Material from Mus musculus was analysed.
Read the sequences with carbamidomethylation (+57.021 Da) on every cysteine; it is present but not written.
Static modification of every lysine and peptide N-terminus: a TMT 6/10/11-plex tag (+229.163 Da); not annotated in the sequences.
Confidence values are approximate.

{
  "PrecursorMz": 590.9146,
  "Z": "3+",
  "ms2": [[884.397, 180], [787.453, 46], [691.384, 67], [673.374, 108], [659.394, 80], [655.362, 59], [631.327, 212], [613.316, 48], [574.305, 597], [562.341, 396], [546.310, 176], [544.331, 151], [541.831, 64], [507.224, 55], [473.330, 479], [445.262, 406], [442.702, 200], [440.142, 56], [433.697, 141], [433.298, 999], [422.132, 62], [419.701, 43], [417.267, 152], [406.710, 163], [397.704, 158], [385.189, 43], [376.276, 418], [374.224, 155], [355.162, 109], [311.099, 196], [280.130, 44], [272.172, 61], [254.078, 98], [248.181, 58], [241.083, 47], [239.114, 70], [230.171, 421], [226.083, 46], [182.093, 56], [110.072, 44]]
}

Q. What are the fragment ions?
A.
y1 +K 376.276
y2 +G 433.298
y3 +E 562.341
y4 +E 691.384
b2 +GS 374.224
b3 +A 445.262
b4 +E 574.305
b5 +G 631.327
y3-H2O 544.331
y4-H2O 673.374
b5-H2O 613.316
a3 417.267
a4 546.310
intact tag 230.171

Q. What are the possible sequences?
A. GSAEGS(ph)S(ph)DEEGK
Reliability: near certain, 99%